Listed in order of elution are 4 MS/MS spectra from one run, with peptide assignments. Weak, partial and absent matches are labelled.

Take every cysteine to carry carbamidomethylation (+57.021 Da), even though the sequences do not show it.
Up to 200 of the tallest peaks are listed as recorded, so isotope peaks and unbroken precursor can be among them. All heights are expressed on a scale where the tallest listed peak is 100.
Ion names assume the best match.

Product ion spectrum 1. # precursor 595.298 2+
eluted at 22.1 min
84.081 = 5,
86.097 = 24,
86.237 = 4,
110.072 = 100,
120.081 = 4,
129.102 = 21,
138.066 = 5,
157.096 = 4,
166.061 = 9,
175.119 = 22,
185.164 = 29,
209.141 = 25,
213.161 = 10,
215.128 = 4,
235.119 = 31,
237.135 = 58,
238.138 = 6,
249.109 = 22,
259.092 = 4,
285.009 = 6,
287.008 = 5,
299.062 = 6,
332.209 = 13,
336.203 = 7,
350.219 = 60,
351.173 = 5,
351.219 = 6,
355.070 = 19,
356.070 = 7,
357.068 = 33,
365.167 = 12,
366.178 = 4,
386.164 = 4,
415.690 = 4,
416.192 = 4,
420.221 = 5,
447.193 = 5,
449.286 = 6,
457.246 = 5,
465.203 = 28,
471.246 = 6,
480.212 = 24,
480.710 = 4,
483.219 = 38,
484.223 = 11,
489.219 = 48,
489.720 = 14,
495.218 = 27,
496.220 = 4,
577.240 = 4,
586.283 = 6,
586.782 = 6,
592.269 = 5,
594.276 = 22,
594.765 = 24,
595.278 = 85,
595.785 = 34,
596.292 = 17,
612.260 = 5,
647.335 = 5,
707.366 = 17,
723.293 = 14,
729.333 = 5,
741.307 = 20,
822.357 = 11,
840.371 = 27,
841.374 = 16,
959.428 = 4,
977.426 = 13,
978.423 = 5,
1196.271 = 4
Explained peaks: 86.10: imm. L/I, 110.07: imm. H, 185.16: a2, 209.14: int(VH-CO), 213.16: b2, 235.12: int(PH), 237.14: int(VH), 238.14: int(VH) M+1, 249.11: y2, 259.09: int(EE), 332.21: b3-H2O, 336.20: int(VHV), 350.22: b3, 351.22: b3 M+1, 366.18: int(HVE), 386.16: y3, 449.29: b4, 465.20: y4-H2O, 471.25: b8 2+, 480.21: y8-H2O 2+, 480.71: y8-H2O 2+ M+1, 483.22: y4, 484.22: y4 M+1, 489.22: y8 2+, 489.72: y8 2+ M+1, 495.22: int(HVEE), 496.22: int(HVEE) M+1, 586.28: p-H2O 2+, 586.78: p-NH3 2+, 612.26: y5, 707.37: b6, 723.29: y6-H2O, 741.31: y6, 822.36: y7-H2O, 840.37: y7, 841.37: y7 M+1, 959.43: y8-H2O, 977.43: y8, 978.42: y8 M+1
Assignment: LVHVEEPHTE 99%

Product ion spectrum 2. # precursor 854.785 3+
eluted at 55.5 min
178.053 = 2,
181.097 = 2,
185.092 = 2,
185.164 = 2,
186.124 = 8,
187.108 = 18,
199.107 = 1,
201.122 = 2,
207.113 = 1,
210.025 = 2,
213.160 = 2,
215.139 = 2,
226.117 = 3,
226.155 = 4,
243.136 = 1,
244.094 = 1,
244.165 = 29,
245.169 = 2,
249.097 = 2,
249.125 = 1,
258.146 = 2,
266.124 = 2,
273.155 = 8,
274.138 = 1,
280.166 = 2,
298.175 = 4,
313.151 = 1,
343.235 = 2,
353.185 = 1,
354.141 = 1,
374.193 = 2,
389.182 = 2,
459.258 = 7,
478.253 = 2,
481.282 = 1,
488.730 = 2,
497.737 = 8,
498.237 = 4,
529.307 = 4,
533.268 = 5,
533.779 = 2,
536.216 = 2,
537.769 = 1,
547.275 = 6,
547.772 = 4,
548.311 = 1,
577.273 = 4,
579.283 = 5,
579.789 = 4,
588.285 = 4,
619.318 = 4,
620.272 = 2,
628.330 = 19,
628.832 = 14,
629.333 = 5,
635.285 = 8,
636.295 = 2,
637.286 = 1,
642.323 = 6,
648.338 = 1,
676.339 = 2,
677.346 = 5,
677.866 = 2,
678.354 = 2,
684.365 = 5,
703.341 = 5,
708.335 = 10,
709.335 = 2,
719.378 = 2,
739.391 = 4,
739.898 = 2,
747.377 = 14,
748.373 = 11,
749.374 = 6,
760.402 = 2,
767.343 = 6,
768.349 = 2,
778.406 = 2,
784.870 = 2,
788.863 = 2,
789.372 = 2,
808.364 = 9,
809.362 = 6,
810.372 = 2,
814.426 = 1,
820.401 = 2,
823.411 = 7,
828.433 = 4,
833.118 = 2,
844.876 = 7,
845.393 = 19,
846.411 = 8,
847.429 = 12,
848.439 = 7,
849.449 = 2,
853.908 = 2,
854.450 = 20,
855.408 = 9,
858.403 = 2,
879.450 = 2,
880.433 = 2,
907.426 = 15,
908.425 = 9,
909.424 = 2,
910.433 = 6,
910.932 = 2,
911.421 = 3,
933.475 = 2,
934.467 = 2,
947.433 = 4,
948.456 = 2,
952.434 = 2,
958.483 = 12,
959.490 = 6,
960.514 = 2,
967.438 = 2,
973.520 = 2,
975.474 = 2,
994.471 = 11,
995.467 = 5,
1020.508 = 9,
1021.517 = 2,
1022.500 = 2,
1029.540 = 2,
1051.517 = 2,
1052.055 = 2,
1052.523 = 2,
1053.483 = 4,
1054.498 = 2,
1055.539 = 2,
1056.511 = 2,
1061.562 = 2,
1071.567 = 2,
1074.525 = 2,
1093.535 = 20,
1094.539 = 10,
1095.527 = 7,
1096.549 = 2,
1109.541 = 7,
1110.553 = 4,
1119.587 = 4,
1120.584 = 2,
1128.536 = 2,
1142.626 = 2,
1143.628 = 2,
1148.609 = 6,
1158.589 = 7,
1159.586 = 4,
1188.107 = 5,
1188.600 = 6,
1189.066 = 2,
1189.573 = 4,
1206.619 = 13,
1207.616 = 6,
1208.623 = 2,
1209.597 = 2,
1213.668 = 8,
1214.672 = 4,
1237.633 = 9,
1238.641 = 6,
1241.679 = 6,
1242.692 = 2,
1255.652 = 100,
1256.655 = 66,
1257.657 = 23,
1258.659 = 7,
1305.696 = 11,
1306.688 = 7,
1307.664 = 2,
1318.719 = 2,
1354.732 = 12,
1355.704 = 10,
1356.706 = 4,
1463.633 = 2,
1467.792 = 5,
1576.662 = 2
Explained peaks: no assignments
Assignment: unidentified

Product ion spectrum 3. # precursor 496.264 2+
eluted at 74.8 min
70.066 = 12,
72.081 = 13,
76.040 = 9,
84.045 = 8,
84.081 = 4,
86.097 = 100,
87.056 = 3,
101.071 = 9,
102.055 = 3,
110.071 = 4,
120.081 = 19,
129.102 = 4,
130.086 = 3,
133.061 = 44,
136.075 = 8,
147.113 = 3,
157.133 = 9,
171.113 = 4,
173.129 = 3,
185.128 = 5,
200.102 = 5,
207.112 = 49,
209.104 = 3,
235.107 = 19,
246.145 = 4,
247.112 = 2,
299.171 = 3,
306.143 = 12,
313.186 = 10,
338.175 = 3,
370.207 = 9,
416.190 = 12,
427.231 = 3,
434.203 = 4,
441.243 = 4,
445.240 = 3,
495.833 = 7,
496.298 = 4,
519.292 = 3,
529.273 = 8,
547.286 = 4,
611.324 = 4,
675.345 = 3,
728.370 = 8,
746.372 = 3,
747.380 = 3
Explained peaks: 76.04: y1, 84.05: imm. Q-NH3, 86.10: imm. L/I, 101.07: imm. Q, 120.08: imm. F, 133.06: y2, 157.13: int(AL-CO), 171.11: int(GI), 185.13: int(AL), 200.10: int(QA), 207.11: a2, 235.11: b2, 246.15: y3, 299.17: y4-H2O, 306.14: b3, 313.19: int(IQA), 370.21: int(AGIQ), 416.19: b5-H2O, 434.20: b5, 445.24: y5, 519.29: a6, 529.27: b6-H2O, 547.29: b6, 675.35: b7, 728.37: b8-H2O
Assignment: SFAAGIQALGG 99%

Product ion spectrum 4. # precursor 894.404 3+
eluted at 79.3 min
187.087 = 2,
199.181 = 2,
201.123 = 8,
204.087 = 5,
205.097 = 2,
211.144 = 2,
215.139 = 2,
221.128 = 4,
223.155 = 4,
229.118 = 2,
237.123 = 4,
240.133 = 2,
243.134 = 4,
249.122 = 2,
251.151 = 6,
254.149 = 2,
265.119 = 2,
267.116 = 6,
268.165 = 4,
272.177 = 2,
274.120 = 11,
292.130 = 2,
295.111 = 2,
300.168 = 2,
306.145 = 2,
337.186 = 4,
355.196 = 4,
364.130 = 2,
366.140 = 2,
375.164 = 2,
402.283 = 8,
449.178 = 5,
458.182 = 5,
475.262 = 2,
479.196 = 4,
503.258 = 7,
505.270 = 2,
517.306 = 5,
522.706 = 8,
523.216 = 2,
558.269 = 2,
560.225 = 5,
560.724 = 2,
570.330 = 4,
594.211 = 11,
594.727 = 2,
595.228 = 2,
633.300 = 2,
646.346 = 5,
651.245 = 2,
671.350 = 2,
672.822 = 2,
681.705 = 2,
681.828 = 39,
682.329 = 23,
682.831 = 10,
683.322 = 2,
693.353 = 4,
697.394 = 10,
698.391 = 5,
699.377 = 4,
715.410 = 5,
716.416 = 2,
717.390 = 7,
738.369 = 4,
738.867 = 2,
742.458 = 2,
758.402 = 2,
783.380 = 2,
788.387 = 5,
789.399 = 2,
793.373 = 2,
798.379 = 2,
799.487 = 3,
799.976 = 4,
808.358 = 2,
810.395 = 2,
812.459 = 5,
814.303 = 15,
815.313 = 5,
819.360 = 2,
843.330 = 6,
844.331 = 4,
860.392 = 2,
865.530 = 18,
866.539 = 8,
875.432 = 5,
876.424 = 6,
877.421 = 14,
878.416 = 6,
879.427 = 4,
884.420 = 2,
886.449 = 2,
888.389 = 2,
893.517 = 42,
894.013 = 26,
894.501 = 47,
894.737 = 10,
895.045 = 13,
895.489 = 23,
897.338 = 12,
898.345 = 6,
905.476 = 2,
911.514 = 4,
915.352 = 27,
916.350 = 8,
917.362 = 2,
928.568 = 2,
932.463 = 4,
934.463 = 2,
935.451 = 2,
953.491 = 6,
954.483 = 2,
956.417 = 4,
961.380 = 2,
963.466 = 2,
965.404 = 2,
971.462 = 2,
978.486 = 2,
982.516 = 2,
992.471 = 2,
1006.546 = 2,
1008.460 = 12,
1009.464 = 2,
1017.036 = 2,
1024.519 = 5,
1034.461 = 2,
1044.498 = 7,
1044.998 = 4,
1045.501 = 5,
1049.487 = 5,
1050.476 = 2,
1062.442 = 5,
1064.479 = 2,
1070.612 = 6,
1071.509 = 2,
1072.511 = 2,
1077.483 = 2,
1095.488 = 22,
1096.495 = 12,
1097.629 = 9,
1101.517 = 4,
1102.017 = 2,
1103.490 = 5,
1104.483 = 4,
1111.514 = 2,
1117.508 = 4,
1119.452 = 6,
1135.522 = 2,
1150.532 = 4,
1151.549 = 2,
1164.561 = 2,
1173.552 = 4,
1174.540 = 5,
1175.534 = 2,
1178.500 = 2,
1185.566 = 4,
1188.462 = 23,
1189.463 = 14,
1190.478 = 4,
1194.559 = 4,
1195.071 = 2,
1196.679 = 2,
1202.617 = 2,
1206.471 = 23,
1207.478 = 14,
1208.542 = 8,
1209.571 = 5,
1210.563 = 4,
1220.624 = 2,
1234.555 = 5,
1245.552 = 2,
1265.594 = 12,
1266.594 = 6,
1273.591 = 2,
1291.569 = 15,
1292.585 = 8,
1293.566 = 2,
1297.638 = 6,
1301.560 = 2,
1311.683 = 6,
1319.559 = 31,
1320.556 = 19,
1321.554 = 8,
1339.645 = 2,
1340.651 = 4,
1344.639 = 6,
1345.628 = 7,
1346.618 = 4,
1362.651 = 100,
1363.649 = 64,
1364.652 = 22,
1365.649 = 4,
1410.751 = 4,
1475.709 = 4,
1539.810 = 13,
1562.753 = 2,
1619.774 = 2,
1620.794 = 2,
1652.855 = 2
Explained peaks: no assignments
Assignment: no confident match

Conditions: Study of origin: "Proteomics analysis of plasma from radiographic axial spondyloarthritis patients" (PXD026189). Organism(s): Homo sapiens. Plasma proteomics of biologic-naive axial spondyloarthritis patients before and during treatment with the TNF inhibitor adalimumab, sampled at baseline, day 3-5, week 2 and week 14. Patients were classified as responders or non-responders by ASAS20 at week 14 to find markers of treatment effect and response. Proteins were digested with trypsin. Instrument: Q Exactive HF.